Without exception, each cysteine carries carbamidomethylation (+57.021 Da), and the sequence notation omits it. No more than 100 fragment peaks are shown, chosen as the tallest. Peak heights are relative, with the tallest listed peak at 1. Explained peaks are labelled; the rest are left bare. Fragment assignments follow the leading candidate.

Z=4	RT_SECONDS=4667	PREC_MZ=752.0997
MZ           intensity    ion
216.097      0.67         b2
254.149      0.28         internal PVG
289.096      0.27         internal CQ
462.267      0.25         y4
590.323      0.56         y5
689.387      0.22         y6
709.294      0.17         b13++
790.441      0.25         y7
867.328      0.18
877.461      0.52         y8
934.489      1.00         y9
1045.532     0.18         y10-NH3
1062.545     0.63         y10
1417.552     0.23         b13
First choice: SQASCSLQHSDSEPVGICQGSTVQSSLR (probable, 90%)
Mods: only the fixed ones
Molecular formula: C119H197N39O48S2
Share of listed intensity explained: 97%
Bond coverage: 9 of 27
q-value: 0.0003
Order not shown by the fragments: S1-Q2, A3-E13, P14-C18, S25-R28

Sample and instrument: Proteins were digested with trypsin. Spectrometer: Q Exactive Plus.